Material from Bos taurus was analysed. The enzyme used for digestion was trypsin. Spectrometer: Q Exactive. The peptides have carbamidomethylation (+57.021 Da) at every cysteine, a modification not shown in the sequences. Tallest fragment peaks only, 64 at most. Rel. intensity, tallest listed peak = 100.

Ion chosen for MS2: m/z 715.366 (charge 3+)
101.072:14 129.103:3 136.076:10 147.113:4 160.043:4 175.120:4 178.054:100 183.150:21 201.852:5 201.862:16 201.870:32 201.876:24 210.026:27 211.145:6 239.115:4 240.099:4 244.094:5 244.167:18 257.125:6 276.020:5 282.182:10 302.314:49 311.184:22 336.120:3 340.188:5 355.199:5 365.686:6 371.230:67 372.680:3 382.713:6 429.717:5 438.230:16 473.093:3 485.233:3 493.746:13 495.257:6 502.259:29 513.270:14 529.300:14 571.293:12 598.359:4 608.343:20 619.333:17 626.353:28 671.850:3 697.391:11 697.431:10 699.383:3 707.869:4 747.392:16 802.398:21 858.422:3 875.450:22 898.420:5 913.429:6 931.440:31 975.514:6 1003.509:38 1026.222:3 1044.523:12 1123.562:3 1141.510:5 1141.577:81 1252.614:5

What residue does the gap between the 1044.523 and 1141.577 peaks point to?
The spacing of 97.054 matches proline (P), whose residue mass is 97.053.

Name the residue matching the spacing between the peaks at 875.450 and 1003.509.
Delta = 128.059; match: glutamine (Q) (residue mass 128.059).

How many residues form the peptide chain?
20 residues long.

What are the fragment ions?
147.113: y_1 +K
244.167: y_2 +P
529.300: y_5 +GVE
802.398: y_8 +GTD
931.440: y_9 +E
1044.523: y_10 +I
1141.577: y_11 +P
571.293: y_11^2
311.184: b_3 +GPR
619.333: b_6 +PPN
747.392: b_7 +Q
875.450: b_8 +Q
438.230: b_8^2
1003.509: b_9 +Q
502.259: b_9^2
671.850: b_12^2 +PIE
129.103: y_1-H2O
355.199: y_3-H2O
913.429: y_9-H2O
1123.562: y_11-H2O
1252.614: y_12-NH3
365.686: b_7-NH3^2
858.422: b_8-NH3
429.717: b_8-NH3^2
493.746: b_9-NH3^2
975.514: a_9
183.150: PI-CO internal
211.145: PI internal
257.125: QQ internal
340.188: PIE internal
101.072: imm(Q)

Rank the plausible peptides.
GPRPPNQQQPIEGTDGVEPK (firm)

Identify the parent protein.
Y-box binding protein 2 (YBX2, A0A3Q1LU70), residues 239 to 258.

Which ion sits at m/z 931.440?
For m/z 931.440, the assignment is y_9: the last 9 residues (EGTDGVEPK), charge 1+.